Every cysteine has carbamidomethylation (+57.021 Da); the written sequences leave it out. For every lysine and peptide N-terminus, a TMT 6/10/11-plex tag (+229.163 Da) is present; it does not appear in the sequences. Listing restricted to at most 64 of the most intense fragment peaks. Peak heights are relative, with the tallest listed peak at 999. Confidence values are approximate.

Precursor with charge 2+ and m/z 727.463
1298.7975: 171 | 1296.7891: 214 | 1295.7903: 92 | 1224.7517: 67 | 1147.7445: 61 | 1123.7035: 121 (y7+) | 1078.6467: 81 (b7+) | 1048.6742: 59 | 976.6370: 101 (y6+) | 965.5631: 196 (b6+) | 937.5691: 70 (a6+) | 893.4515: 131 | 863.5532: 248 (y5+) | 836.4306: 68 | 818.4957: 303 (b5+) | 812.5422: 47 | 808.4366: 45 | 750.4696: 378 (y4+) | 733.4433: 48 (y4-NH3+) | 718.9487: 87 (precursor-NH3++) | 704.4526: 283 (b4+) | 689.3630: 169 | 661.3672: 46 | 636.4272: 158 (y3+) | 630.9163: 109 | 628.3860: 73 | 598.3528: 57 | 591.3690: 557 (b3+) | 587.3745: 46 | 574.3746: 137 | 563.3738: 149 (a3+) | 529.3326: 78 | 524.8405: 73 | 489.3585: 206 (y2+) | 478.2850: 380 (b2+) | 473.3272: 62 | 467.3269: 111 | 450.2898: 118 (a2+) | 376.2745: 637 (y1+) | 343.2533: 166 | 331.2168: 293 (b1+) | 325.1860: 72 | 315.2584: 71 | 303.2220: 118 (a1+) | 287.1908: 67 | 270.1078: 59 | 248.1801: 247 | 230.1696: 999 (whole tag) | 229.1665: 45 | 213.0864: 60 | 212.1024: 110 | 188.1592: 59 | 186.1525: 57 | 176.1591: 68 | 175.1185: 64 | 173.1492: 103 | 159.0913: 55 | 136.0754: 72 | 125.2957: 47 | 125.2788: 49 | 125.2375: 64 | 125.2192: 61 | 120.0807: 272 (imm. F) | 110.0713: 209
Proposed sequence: TFLINFIK 0.99
Modified residues: only the fixed ones; Calculated monoisotopic mass: 1452.9110 Da; Matched intensity: 61%; Cleavages seen: 7 of 7; Order not fixed by the main ion series: none

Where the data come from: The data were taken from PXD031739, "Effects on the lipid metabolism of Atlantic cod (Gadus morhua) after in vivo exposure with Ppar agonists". Sample from Gadus morhua. Recorded for this sample: material: liver. Proteolytic enzyme: trypsin. Setup: Q Exactive, HCD.